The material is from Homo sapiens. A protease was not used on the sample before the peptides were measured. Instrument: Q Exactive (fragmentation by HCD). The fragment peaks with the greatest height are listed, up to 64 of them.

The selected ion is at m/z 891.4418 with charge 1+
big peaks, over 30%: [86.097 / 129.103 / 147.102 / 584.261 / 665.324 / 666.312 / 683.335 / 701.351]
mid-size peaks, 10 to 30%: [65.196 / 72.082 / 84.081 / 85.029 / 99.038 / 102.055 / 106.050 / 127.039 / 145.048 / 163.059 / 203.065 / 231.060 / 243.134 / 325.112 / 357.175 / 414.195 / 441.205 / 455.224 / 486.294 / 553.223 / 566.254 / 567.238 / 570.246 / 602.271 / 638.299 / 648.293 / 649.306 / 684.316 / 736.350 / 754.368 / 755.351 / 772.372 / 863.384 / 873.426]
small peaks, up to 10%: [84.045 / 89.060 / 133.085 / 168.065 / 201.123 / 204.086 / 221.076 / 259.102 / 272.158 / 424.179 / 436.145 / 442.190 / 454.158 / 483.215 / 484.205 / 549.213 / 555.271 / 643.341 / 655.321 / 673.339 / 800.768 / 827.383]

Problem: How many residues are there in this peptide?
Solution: It contains 9 residues.

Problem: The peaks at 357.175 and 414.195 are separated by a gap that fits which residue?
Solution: Spacing 57.020 -> glycine (G), residue mass 57.021.

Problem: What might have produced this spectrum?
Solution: LENGSTVAT - very strong

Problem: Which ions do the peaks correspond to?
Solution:
m/z 86.097: Imm-L/I
m/z 683.335: b7-H2O+
m/z 701.351: b7+
m/z 584.261: b6-H2O+
m/z 684.316: b7-NH3+
m/z 414.195: b4+
m/z 602.271: b6+
m/z 755.351: b8-NH3+
m/z 873.426: precursor-H2O+
m/z 102.055: Imm-E
m/z 72.082: Imm-V
m/z 357.175: b3+
m/z 772.372: b8+
m/z 243.134: b2+
m/z 754.368: b8-H2O+
m/z 649.306: y7+
m/z 272.158: y3-H2O+
m/z 483.215: b5-H2O+
m/z 84.045: Imm-E-H2O
m/z 259.102: int NGS
m/z 484.205: b5-NH3+

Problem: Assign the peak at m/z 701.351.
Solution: You are looking at b7+ at m/z 701.351, which corresponds to the first 7 residues (LENGSTV), charge 1+.

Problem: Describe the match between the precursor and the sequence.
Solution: The calculated m/z equals 891.4418; accordingly, the error equals 0.0 ppm.